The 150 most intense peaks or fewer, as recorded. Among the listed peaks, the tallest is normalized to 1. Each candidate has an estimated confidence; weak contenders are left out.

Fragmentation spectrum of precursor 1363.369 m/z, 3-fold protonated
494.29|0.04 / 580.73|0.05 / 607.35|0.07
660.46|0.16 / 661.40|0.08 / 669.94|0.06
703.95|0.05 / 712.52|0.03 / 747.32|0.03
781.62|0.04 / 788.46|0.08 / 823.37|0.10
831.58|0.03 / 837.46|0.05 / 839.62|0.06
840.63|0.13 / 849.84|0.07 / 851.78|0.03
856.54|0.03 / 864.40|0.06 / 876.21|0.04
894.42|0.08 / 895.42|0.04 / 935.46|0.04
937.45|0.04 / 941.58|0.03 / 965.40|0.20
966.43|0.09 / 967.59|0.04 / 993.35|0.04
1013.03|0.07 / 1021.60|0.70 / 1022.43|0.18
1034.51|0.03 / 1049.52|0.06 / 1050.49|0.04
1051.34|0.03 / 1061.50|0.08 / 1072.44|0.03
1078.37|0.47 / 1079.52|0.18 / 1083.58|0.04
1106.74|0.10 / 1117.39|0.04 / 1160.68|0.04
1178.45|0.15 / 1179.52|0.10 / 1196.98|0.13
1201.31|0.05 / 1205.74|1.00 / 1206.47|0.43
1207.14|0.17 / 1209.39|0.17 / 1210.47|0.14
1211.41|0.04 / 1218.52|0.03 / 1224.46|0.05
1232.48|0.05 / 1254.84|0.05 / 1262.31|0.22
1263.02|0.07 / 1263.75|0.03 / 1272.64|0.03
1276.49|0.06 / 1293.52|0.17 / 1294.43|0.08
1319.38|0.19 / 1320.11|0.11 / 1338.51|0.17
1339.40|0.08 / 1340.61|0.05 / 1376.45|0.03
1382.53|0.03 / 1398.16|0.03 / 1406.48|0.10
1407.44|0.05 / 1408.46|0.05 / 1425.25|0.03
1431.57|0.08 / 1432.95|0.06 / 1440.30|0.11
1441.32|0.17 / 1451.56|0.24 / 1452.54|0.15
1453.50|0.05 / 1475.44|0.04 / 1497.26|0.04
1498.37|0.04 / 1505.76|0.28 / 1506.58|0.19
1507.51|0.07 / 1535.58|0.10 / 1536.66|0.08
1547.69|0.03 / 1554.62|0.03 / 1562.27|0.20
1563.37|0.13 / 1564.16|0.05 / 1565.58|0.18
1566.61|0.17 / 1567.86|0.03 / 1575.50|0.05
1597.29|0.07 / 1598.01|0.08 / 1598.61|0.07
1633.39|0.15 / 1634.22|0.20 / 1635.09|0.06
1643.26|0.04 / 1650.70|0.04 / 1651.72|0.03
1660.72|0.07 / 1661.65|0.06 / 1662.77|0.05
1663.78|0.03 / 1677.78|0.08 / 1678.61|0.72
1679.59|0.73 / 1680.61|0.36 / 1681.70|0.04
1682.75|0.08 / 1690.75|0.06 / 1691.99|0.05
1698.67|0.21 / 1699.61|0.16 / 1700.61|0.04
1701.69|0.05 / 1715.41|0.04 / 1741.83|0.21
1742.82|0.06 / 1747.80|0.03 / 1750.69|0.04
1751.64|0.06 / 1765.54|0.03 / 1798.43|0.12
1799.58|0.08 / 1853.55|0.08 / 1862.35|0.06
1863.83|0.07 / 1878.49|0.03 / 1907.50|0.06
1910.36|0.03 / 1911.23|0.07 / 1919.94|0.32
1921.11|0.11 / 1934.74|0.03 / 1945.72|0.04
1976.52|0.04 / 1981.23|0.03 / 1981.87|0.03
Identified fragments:
  788.46 y7+
  823.37 b7+
  894.42 b8+
  895.42 b8+ isotope
  935.46 y8+
  965.40 b9+
  966.43 b9+ isotope
  1021.60 y17++
  1049.52 y9+
  1050.49 y9+ isotope
  1072.44 b20++
  1078.37 b10+
  1079.52 b10+ isotope
  1106.74 y19++
  1178.45 y10+
  1179.52 y10+ isotope
  1196.98 y21-NH3++ or y21-H2O++
  1205.74 y21++
  1209.39 b11+
  1210.47 b11+ isotope
  1262.31 y22++
  1293.52 y11+
  1294.43 y11+ isotope
  1319.38 y23++
  1338.51 b12+
  1339.40 b12+ isotope
  1398.16 b25++
  1406.48 y12+
  1407.44 y12+ isotope
  1431.57 y25-NH3++ or y25-H2O++
  1440.30 y25++
  1451.56 b13+
  1452.54 b13+ isotope
  1505.76 y26++
  1535.58 y13+
  1536.66 y13+ isotope
  1562.27 y27++
  1565.58 b14+
  1566.61 b14+ isotope
  1598.01 y28++
  1633.39 y29++
  1660.72 b15-H2O+
  1678.61 b15+
  1679.59 b15+ isotope
  1690.75 y30++
  1698.67 y14+
  1699.61 y14+ isotope
  1741.83 y31++
  1919.94 y34++
Possible sequences:
  HLDQLTDAAIMELNLPTGIPFVYELDENFKPVVSMK (firm, 99%)
Modified residues: none; Calculated monoisotopic mass: 4087.0686 Da; Intensity explained: 58%; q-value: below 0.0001; Protein match: Phosphoglycerate mutase (BEMITA_LOCUS7325, A0A7S5HG58); Position in protein: 197-232; Taxon: Bemisia tabaci; Measured neutral mass: 4087.085 Da

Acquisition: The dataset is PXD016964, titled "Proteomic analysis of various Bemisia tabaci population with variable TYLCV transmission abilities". The sample under study is from Bemisia tabaci. Experimental condition: material: whole adult insects; medium: cotton seedlings. Proteolysis: trypsin. Instrument for these spectra: LTQ Orbitrap Velos. Low-resolution MS/MS; allow 0.5 m/z on fragment masses.